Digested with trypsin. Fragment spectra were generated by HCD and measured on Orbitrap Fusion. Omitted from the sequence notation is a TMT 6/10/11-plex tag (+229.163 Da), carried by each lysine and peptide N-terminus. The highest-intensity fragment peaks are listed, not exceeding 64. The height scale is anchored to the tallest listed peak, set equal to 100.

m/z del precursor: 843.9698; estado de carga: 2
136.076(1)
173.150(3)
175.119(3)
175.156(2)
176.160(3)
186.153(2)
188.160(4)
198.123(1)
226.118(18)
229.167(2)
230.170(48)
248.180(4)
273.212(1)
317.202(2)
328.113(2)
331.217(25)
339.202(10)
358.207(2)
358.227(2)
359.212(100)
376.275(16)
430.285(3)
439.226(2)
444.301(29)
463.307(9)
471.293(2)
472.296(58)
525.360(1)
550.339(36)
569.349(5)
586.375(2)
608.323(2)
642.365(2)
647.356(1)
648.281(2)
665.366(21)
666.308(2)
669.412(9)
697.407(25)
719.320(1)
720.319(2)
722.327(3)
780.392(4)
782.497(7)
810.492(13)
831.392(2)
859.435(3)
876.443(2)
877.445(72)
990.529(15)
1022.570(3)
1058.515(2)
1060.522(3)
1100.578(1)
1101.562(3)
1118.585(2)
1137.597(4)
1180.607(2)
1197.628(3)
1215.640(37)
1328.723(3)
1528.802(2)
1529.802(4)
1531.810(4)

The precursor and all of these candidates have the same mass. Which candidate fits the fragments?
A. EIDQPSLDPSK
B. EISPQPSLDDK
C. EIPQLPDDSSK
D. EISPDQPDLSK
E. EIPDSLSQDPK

Option C, EIPQLPDDSSK. In terms of matched b and y ions, the counts are 7 for A, 6 for B, 19 for C, 7 for D and 8 for E.

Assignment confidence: high
Peak labels:
198.123  int(PQ-28)
226.118  int(PQ)
230.170  whole tag
328.113  int(PDD)
331.217  a1
339.202  int(IPQ)
359.212  b1
376.275  y1
439.226  y6^2+
444.301  a2
463.307  y2
472.296  b2
550.339  y3
569.349  b3
608.323  y9^2+
647.356  y4-18
665.366  y4
666.308  int(PQLPDD)
669.412  a4
697.407  b4
780.392  y5
782.497  a5
810.492  b5
859.435  y6-18
877.445  y6
990.529  y7
1022.570  b7
1100.578  y8-18
1101.562  y8-17
1118.585  y8
1137.597  b8
1197.628  y9-18
1215.640  y9
1328.723  y10